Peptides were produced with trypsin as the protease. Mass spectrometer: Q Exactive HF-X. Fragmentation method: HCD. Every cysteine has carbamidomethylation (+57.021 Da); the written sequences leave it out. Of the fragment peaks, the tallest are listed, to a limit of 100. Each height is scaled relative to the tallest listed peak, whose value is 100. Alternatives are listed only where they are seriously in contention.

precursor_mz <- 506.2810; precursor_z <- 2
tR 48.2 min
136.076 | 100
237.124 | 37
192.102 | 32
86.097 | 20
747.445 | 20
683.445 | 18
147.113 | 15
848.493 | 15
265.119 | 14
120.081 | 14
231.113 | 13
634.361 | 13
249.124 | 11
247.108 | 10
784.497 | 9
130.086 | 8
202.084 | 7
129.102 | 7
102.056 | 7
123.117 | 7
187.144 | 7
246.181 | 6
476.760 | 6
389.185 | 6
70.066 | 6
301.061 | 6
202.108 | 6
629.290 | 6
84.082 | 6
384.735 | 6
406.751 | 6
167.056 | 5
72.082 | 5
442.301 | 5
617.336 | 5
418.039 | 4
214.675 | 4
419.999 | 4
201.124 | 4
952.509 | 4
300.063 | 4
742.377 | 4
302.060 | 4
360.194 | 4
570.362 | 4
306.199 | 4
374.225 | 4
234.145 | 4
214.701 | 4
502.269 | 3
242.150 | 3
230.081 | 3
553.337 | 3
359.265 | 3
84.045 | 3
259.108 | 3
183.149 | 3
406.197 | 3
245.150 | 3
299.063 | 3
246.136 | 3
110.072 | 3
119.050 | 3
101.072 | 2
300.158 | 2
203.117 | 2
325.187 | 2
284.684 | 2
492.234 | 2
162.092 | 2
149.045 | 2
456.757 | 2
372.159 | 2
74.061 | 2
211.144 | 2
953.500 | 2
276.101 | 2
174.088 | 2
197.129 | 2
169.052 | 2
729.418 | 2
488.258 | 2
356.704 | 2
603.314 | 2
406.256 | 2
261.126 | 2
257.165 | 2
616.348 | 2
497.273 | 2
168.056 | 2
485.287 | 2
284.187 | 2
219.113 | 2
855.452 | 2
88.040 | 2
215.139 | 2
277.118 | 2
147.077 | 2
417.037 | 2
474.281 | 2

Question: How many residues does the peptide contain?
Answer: The peptide has 8 residues.

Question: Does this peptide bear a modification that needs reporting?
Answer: Yep: oxidation on M5.

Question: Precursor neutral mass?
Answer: By the relation M = (m/z − 1.00728) × 2, M is 1010.547 Da.

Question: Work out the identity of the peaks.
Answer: 147.113 -> y1 +K; 246.181 -> y2 +V; 359.265 -> y3 +I; 634.361 -> y5 +QM[+15.9949]; 747.445 -> y6 +L; 374.225 -> y6^2+; 848.493 -> y7 +T; 265.119 -> b2 +YT; 129.102 -> y1-H2O; 130.086 -> y1-NH3; 442.301 -> y4-CH4SO; 570.362 -> y5-CH4SO; 617.336 -> y5-NH3; 683.445 -> y6-CH4SO; 784.497 -> y7-CH4SO; 247.108 -> b2-H2O; 360.194 -> b3-H2O; 237.124 -> a2; 474.281 -> precursor-CH4SO^2+; 497.273 -> precursor-H2O^2+; 187.144 -> int TL-CO; 197.129 -> int TL-H2O; 215.139 -> int TL; 242.150 -> int LQ; 261.126 -> int M[+15.9949]I; 276.101 -> int QM[+15.9949]; 389.185 -> int LQM[+15.9949]; 488.258 -> int QM[+15.9949]IV; 502.269 -> int LQM[+15.9949]I; 72.082 -> imm V; 74.061 -> imm T; 84.045 -> imm Q-NH3; 84.082 -> imm K-NH3; 86.097 -> imm L/I; 101.072 -> imm Q; 136.076 -> imm Y

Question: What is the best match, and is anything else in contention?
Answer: YTLQM[+15.9949]IVK (0.99)

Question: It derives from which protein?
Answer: Sporulation-specific protein 22 (SPO22, P40511), residues 608 to 615.

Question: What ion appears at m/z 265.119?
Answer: That's b2 at m/z 265.119, in other words the first 2 residues (YT), charge 1+.

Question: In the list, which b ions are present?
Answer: b2.